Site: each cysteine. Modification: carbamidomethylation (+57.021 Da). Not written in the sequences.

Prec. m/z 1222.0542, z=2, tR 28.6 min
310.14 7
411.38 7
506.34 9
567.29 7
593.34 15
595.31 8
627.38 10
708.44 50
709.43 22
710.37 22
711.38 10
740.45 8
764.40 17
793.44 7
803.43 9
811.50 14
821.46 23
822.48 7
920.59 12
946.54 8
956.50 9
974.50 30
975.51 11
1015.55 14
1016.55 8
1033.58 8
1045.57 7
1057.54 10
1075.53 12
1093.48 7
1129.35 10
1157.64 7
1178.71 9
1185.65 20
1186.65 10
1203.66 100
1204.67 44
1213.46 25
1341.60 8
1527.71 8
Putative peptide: SVSGQGSPTDADRGEASTFSTEEK
Estimated probability: 90%
Runners-up: none close
Mods: none; Chemical formula: C98H155N29O44; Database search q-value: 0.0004; Protein: RNA helicase (Tb08.10J17.450, Q581A3); Protein positions: 217-240; Species: Trypanosoma brucei; Observed mass: 2442.094 Da
Peak assignments: 506.34 [y4+], 593.34 [y5+ +S], 740.45 [y6+ +F], 1185.65 [y11+], 1341.60 [y12+ +R], 1527.71 [y14+ +AD], 764.40 [y14++], 1129.35 [y22++], 1178.71 [y23++ +V], 1186.65 [y11+ isotope]

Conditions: The sample originates from Trypanosoma brucei. The sample: strain: procyclic form 29-13; material: mitochondrial extract; extract: streptavidin pulldown of biotinylated proteins; genotype: RESC8-TurboID, RESC14 RNAi. The peptides result from digestion with trypsin. Fragmentation was carried out by HCD, with Orbitrap Fusion Lumos as the instrument. Fragment masses are of low resolution, good to about 0.5 m/z.